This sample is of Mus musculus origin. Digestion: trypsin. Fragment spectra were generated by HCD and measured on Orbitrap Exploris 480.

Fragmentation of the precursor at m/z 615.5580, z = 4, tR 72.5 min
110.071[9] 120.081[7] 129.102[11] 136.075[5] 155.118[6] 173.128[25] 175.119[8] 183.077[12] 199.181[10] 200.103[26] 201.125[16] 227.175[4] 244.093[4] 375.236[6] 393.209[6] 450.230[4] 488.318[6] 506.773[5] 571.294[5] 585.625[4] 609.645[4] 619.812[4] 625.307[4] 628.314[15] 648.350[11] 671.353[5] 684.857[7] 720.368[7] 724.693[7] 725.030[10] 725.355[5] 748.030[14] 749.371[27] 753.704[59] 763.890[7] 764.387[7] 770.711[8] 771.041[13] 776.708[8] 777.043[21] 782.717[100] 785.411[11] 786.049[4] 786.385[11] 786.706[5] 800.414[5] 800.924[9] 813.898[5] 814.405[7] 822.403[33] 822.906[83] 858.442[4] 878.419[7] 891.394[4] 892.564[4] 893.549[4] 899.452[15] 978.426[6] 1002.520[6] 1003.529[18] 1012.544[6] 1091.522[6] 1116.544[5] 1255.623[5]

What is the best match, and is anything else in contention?
LSSC[+57.0215]DRLTSAINELNHC[+57.0215]LSLR - 99%

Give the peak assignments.
  110.071 imm. H
  173.128 a2
  175.119 y1
  201.125 b2
  244.093 int NE
  375.236 y3
  393.209 y6++
  450.230 y7++
  488.318 y4
  506.773 y8++
  571.294 y9++
  628.314 y10++
  648.350 y5
  671.353 y17+++
  684.857 y11++
  720.368 y12++
  724.693 y18+++
  725.030 y18+++ iso1
  753.704 y19+++
  763.890 y13++
  764.387 y13++ iso1
  782.717 y20+++
  785.411 y6
  899.452 y7
  1012.544 y8
  1091.522 b10
  1255.623 y10

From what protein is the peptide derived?
Bifunctional glutamate/proline--tRNA ligase (Eprs1, Q8CGC7), residues 89 to 109.

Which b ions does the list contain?
b2 and b10.

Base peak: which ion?
The peak at m/z 782.717 belongs to y20+++, i.e. the last 20 residues (SSCDRLTSAINELNHCLSLR), charge 3+.

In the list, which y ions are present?
y1, y3, y4, y5, y6, y7, y8, y9, y10, y11, y12, y13, y17, y18, y19 and y20.